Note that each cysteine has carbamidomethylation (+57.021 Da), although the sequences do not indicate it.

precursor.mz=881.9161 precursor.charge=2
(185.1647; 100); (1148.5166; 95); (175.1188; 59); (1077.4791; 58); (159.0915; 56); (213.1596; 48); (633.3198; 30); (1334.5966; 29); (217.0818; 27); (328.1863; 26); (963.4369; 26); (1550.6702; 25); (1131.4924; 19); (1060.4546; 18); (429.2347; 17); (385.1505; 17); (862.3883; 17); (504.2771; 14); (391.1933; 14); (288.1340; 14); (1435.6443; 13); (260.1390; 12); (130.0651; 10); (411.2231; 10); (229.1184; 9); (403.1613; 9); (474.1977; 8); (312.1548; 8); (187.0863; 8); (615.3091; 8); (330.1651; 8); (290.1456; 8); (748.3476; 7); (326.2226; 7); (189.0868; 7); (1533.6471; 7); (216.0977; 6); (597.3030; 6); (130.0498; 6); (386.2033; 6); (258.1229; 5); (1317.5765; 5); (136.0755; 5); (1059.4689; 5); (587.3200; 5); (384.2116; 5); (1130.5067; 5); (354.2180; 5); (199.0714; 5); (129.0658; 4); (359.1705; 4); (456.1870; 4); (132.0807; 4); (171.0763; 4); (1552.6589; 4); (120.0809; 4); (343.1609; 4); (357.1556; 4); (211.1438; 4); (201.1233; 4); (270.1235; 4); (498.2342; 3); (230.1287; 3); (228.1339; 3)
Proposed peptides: {"VIDTWANTNDELTDR": 0.99}
Formula: C74H115N21O29
Precursor error: +0.4 ppm
Explained intensity: 90%
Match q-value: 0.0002
Observed mass: 1761.818 Da
Ions assigned: 159.0915 W immonium, 175.1188 y1, 185.1647 a2, 189.0868 DT-CO internal, 199.0714 DT-H2O internal, 201.1233 ID-CO internal, 213.1596 b2, 216.0977 NT internal, 217.0818 DT internal, 229.1184 ID internal, 230.1287 WA-CO internal, 258.1229 WA internal, 260.1390 TW-CO internal, 270.1235 TW-H2O internal, 288.1340 TW internal, 290.1456 y2, 312.1548 IDT-H2O internal, 328.1863 b3, 330.1651 IDT internal, 359.1705 TWA internal, 385.1505 DTW-H2O internal, 391.1933 y3, 403.1613 DTW internal, 411.2231 b4-H2O, 429.2347 b4, 474.1977 DTWA internal, 504.2771 y4, 587.3200 a5, 597.3030 b5-H2O, 615.3091 b5, 633.3198 y5, 748.3476 y6, 862.3883 y7, 963.4369 y8, 1059.4689 y9-H2O, 1060.4546 y9-NH3, 1077.4791 y9, 1130.5067 b10, 1131.4924 y10-NH3, 1148.5166 y10, 1317.5765 y11-NH3, 1334.5966 y11, 1435.6443 y12, 1533.6471 y13-NH3, 1550.6702 y13

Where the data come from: Sample: Synechococcus elongatus PCC 7942 = FACHB-805. Conditions of this sample: strain: PCC 7942; material: isolated thylakoid membranes; genotype: wild type; medium: BG11; treatment: growth light (40 µmol photons m-2 s-1); time: 14 days. Digestion of the proteins employed trypsin. What were the spectra measured on? Q Exactive.